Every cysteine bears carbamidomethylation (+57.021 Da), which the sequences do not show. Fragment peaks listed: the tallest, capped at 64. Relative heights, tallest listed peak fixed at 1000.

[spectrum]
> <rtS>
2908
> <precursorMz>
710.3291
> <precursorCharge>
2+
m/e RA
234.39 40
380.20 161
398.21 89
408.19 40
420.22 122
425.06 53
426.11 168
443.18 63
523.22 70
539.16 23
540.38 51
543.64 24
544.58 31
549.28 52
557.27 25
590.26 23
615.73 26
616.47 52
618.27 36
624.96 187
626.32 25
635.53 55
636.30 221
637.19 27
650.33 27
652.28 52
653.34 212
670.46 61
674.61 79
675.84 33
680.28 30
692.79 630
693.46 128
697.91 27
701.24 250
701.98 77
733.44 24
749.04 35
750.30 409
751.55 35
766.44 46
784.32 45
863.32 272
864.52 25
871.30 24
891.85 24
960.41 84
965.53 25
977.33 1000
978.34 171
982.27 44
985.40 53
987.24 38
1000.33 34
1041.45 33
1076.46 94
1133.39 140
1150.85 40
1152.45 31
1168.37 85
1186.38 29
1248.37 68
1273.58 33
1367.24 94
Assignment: NGN[Deamidated]GVNLNSEWSK
Conf.: 0.85
Alternative assignments: N[Deamidated]GNGVNLNSEWSK (prob. 0.15)
The site of the modification is ambiguous.
Modified residues: deamidation on N3
Formula: C59H90N18O23
Monoisotopic mass: 1418.6426 Da
Explained intensity: 64%
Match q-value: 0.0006
Protein: Uncharacterized protein (NPIL_72661, A0A8X6MMH5)
Taxon: Nephila pilipes
Measured neutral mass: 1418.644 Da
Order not fixed by the main ion series: N1-G2
Peak assignments (best match): 420.22 = y3, 549.28 = y4, 636.30 = y5, 750.30 = y6, 863.32 = y7, 977.33 = y8, 1076.46 = y9, 1133.39 = y10, 624.96 = y11 2+, 443.18 = b5, 557.27 = b6, 670.46 = b7, 784.32 = b8, 871.30 = b9, 1000.33 = b10, 1186.38 = b11, 1273.58 = b12, 618.27 = y5-H2O, 960.41 = y8-NH3, 425.06 = b5-H2O, 426.11 = b5-NH3, 539.16 = b6-H2O, 652.28 = b7-H2O, 766.44 = b8-H2O, 982.27 = b10-H2O, 1168.37 = b11-H2O, 653.34 = y12 2+ or b7-NH3, 701.24 = precursor-H2O 2+, 637.19 = y5 iso1, 978.34 = y8 iso1

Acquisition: Taxon: Nephila pilipes. Experimental condition: material: dragline silk. Proteins were subjected to digestion with trypsin. Instrument = LTQ Orbitrap. Fragment m/z values are accurate only to about 0.5.